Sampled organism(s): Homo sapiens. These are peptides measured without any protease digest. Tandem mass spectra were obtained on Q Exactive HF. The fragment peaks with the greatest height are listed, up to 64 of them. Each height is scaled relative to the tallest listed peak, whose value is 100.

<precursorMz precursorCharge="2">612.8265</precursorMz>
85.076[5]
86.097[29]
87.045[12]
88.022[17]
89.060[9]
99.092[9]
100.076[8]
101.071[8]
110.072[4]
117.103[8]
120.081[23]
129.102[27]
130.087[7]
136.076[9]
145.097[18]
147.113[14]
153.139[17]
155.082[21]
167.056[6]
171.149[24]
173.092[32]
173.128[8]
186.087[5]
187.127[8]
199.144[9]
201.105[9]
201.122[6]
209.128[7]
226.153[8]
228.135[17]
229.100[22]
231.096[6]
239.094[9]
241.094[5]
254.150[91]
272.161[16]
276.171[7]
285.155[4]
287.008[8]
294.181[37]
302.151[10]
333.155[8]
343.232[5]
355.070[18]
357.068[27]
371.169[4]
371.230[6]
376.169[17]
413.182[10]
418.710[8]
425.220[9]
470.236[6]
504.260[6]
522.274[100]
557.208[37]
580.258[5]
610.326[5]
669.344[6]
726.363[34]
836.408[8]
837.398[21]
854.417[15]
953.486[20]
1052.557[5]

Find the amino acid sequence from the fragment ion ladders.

At charge 2+, a precursor m/z of 612.8265 gives a neutral mass of 1223.638 Da.

y series, C-terminal end first, starting from the mass of water plus a proton (19.018):
y1 147.113: +128.095 = K
y2 294.181: +147.068 = F
y3 425.220: +131.039 = M
y4 522.274: +97.054 = P
y5 669.344: +147.070 = F
y6 726.363: +57.019 = G
y7 854.417: +128.054 = Q
y8 953.486: +99.069 = V
y9 1052.557: +99.071 = V
Spacing between the final y ion and MH+: 172.09 = a gap (could be A + T, in either order)

b series, N-terminal residue first, counted from a proton (1.007):
b2 173.092: +172.085 = a gap (could be A + T, in either order)
b3 272.161: +99.069 = V
b4 371.230: +99.069 = V

That gives (172.085 Da)VVQGFPMFK; these steps do not settle the rest.

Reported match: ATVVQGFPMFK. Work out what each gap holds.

The gap of 172.085 is AT, calculated 172.085.
Total: 1223.637 Da calculated, 1223.638 Da from the precursor.

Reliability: very strong
Labelled peaks:
101.071	Imm-Q
120.081	Imm-F
129.102	y1-H2O
130.087	y1-NH3
145.097	a2
147.113	y1
155.082	b2-H2O
171.149	internal VV-CO
173.092	b2
173.128	internal TV-CO
186.087	internal QG
199.144	internal VV
201.105	internal PM-CO
201.122	internal TV
228.135	internal VQ
229.100	internal PM
254.150	b3-H2O
272.161	b3
276.171	y2-H2O
285.155	internal VQG
294.181	y2
302.151	internal GFP
333.155	internal QGF
343.232	a4
371.230	b4
376.169	internal FPM
425.220	y3
504.260	y4-H2O
522.274	y4
669.344	y5
726.363	y6
837.398	y7-NH3
854.417	y7
953.486	y8
1052.557	y9